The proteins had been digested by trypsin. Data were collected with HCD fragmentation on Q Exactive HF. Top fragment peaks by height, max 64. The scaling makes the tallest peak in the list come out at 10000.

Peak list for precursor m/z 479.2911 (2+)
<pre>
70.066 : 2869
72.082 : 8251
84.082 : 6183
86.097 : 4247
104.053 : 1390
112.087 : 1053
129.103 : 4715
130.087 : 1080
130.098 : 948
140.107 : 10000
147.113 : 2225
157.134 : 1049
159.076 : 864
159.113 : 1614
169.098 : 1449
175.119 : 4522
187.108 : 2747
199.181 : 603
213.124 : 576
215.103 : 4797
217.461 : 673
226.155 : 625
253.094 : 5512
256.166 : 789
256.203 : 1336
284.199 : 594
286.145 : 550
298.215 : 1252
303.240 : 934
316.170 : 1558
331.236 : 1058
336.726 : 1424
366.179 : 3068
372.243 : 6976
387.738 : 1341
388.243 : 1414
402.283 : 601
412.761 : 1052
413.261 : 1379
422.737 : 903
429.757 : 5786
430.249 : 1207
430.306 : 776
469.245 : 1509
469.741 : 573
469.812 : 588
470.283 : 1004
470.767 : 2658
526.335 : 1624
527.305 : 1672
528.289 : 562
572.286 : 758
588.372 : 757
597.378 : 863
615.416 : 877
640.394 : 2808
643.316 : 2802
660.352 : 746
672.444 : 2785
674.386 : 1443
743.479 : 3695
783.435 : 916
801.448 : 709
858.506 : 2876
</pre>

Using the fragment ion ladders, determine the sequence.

With a charge of 2+, the precursor at m/z 479.2911 amounts to 956.568 Da as a neutral molecule.

y ions: C-terminus first, starting mass water plus a proton (19.018):
y1 147.113: +128.095 = K
y(n) 331.236: +184.123 = possibly A + L/I (order not shown)
y(n) 430.306: +99.070 = V
y(n) 615.416: +185.110 = possibly G + K (order not shown)
y(n) 672.444: +57.028 = G
y(n) 743.479: +71.035 = A
y(n) 858.506: +115.027 = D
Final y -> MH+: 99.07 = V

b-ion series, N-terminus onward, starting at 1.007 (a proton):
b2 215.103: +214.096 = possibly D + V (order not shown)
b3 286.145: +71.042 = A

Partial sequence: VDAG<185.110>V<184.123>K.

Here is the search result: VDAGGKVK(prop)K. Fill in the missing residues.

185.110: GK, 185.116 by calculation
184.123: K(prop), 184.121 by calculation
Calculated mass 956.565 Da; observed 956.568 Da.

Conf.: strong, 90%
Assigned peaks: 72.082 = imm(V) | 84.082 = imm(K-NH3) | 129.103 = y1-H2O | 130.087 = y1-NH3 | 147.113 = y1 | 187.108 = a2 | 215.103 = b2 | 286.145 = b3 | 331.236 = y2 | 336.726 = y6++ | 372.243 = y7++ | 429.757 = y8++ | 430.306 = y3 | 470.283 = parent-H2O++ | 615.416 = y5 | 672.444 = y6 | 743.479 = y7 | 858.506 = y8